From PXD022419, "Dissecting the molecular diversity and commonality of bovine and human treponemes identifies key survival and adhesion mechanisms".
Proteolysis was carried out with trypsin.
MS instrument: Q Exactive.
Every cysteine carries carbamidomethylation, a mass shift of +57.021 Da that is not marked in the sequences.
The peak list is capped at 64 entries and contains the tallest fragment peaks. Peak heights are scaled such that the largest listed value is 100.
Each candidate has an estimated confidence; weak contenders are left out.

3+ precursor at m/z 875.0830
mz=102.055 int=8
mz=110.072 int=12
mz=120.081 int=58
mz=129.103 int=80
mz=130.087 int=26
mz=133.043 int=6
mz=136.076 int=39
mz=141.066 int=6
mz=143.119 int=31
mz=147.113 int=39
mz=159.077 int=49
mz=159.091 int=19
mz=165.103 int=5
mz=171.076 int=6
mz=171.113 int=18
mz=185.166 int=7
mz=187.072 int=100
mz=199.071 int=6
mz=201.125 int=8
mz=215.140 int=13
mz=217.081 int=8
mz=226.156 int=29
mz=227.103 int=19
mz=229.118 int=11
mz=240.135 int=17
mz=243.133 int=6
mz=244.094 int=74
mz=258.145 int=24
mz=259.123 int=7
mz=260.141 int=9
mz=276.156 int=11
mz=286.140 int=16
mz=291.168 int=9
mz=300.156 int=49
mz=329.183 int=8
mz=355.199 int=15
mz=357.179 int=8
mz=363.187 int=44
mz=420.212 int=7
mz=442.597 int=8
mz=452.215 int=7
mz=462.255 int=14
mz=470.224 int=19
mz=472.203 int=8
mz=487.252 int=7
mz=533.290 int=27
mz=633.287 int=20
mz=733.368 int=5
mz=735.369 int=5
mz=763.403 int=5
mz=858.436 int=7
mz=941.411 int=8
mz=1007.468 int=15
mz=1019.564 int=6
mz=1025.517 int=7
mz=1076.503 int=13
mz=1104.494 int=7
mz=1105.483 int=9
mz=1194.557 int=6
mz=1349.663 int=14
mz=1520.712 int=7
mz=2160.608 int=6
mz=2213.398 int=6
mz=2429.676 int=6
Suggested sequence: DAGLDPEKDYPKTWEDMVAVSEK
Match confidence: 99%
Close rivals: none close
PTMs: none
Elemental formula: C115H175N27O41S
Matched intensity: 72%
Cleavages seen: 13 of 22
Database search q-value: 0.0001
Precursor neutral mass: 2622.227 Da
Matched peaks:
imm E	102.06
y1-H2O	129.10
y1-NH3	130.09
imm Y	136.08
internal GL-CO	143.12
y1	147.11
a2	159.08
imm W	159.09
internal GL	171.11
b2	187.07
internal SE-H2O	199.07
internal LD-CO	201.13
internal SE	217.08
internal PK	226.16
internal PE	227.10
internal LD	229.12
b3	244.09
y2-H2O	258.15
y2	276.16
internal GLD	286.14
a4	329.18
internal PEK	355.20
b4	357.18
y3	363.19
y4	462.26
internal DPEK	470.22
b5	472.20
y5	533.29
internal PEKDY	633.29
y7	763.40
b9	941.41
y9	1007.47
y18^2	1076.50
b10	1104.49